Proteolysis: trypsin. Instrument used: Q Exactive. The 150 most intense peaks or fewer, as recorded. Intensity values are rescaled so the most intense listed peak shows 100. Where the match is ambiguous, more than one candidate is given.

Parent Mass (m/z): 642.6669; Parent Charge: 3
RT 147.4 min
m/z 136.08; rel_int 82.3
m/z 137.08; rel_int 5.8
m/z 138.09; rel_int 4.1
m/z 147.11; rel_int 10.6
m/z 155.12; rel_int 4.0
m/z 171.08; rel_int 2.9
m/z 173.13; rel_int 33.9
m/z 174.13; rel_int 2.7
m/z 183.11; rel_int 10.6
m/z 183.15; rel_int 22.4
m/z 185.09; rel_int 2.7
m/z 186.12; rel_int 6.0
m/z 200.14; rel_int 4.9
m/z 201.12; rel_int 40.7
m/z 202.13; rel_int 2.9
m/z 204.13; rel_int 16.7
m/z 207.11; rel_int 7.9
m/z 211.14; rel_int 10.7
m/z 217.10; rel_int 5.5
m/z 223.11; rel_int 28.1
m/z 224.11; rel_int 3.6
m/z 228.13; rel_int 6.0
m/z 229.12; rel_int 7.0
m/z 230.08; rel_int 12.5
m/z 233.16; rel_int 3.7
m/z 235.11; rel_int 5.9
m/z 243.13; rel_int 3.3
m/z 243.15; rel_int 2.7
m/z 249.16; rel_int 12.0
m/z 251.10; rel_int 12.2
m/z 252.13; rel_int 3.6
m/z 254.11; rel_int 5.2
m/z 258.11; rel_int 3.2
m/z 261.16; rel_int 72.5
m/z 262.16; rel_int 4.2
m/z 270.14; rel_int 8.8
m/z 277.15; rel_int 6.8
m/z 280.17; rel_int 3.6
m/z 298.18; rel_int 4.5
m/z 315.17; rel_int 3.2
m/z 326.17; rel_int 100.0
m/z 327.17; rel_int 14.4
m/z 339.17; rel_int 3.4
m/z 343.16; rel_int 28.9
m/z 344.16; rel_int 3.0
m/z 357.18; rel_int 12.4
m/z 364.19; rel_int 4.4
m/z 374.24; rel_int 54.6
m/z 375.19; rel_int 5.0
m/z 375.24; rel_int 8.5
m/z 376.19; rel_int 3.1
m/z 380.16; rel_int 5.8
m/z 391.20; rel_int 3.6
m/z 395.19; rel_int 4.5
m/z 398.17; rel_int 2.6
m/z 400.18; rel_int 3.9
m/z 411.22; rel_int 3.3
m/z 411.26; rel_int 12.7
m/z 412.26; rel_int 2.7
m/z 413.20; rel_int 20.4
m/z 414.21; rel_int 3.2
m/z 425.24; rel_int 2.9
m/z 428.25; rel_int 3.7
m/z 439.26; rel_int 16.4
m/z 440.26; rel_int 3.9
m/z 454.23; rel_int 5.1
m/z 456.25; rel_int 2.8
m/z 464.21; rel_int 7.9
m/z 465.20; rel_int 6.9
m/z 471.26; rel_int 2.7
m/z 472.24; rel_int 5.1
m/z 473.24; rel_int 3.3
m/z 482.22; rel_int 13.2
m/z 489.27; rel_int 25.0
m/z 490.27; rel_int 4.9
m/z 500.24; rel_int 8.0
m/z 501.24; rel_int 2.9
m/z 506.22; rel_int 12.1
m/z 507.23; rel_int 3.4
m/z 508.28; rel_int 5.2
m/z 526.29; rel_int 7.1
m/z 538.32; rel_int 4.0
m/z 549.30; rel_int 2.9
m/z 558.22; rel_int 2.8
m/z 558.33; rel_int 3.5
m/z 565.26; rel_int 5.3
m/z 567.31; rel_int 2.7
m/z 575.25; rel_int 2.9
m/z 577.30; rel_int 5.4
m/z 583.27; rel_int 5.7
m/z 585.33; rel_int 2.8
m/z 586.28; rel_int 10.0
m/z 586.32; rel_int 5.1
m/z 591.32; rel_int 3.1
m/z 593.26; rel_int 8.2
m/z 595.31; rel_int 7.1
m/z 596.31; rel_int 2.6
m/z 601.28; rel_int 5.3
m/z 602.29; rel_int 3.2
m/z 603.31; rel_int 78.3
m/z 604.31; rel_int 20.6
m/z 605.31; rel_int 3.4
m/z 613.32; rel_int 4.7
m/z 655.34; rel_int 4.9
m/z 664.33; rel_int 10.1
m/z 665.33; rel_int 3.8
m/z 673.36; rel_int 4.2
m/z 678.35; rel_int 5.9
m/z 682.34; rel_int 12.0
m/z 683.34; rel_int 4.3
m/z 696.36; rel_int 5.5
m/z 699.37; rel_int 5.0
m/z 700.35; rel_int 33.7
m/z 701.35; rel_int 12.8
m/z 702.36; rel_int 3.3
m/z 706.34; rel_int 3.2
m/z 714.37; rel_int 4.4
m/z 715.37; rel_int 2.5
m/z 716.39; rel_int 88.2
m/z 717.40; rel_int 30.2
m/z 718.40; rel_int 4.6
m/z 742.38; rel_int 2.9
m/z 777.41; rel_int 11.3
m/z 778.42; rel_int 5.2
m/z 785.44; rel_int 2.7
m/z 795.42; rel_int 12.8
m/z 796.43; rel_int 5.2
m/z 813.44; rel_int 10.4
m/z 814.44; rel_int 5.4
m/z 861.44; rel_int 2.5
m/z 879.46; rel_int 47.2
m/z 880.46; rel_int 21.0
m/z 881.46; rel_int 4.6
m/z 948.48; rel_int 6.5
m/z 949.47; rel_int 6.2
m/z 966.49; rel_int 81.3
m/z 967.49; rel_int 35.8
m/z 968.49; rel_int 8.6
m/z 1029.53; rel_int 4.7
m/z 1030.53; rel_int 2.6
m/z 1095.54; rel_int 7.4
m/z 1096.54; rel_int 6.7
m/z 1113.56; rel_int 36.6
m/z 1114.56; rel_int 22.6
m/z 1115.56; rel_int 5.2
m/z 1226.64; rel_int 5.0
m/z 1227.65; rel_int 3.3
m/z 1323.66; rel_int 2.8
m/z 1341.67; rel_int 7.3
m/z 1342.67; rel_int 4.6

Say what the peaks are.
136.08 -> immonium Y; 137.08 -> immonium Y iso1; 147.11 -> y1; 173.13 -> a2; 174.13 -> a2 iso1; 183.11 -> b2-H2O; 183.15 -> int(PL-CO); 185.09 -> int(SP); 186.12 -> y2-H2O; 200.14 -> int(LN-CO); 201.12 -> b2; 202.13 -> b2 iso1; 204.13 -> y2; 207.11 -> int(FS-CO); 211.14 -> int(PL); 217.10 -> int(FS-H2O); 223.11 -> int(SY-CO); 224.11 -> int(SY-CO) iso1; 228.13 -> int(LN); 229.12 -> int(LD); 230.08 -> int(ND); 235.11 -> int(FS); 243.15 -> y3-H2O; 249.16 -> int(YL-CO); 251.10 -> int(SY); 261.16 -> y3; 262.16 -> y3 iso1; 270.14 -> b3-H2O; 277.15 -> int(YL); 280.17 -> int(SPL-H2O); 298.18 -> int(SPL); 326.17 -> int(PLD); 327.17 -> int(PLD) iso1; 343.16 -> int(LND); 344.16 -> int(LND) iso1; 357.18 -> b4-H2O; 364.19 -> int(SYL); 374.24 -> y4; 375.19 -> b4; 375.24 -> y4 iso1; 376.19 -> int(DIF); 380.16 -> int(FSY-H2O); 391.20 -> int(YLN); 398.17 -> int(FSY); 400.18 -> int(NDIG); 413.20 -> int(SPLD); 414.21 -> int(SPLD) iso1; 439.26 -> int(PLDI); 440.26 -> int(PLDI) iso1; 454.23 -> b5-H2O; 456.25 -> int(LNDI); 471.26 -> y5-H2O; 472.24 -> b5; 473.24 -> b5 iso1; 489.27 -> y5; 490.27 -> y5 iso1; 506.22 -> int(YLND); 507.23 -> int(YLND) iso1; 567.31 -> b6-H2O; 585.33 -> b6; 586.28 -> y6-NH3; 586.32 -> int(PLDIF); 603.31 -> y6; 604.31 -> y6 iso1; 605.31 -> y6 iso2; 673.36 -> int(PLDIFS); 682.34 -> b7-H2O; 683.34 -> b7-H2O iso1; 699.37 -> y7-NH3; 700.35 -> b7; 701.35 -> b7 iso1; 702.36 -> b7 iso2; 716.39 -> y7; 717.40 -> y7 iso1; 718.40 -> y7 iso2; 785.44 -> a8; 795.42 -> b8-H2O; 796.43 -> b8-H2O iso1; 813.44 -> b8; 814.44 -> b8 iso1; 879.46 -> y8; 880.46 -> y8 iso1; 881.46 -> y8 iso2; 948.48 -> y9-H2O; 949.47 -> y9-H2O iso1; 966.49 -> y9; 967.49 -> y9 iso1; 968.49 -> y9 iso2; 1029.53 -> b10-H2O; 1030.53 -> b10-H2O iso1; 1095.54 -> y10-H2O; 1096.54 -> y10-H2O iso1; 1113.56 -> y10; 1114.56 -> y10 iso1; 1115.56 -> y10 iso2; 1226.64 -> y11; 1227.65 -> y11 iso1; 1341.67 -> y12; 1342.67 -> y12 iso1

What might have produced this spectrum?
VTSSPLDIFSYLNDIGGK
Probability correct: 0.99
Next best: none

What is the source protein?
Argininosuccinate synthase (ass1, A0A8P4GB59), residues 247 to 264; the same sequence is also encoded elsewhere (other genes: 1).

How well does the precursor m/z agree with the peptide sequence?
The theoretical value, m/z 642.6667, yields a relative error of +0.3 ppm.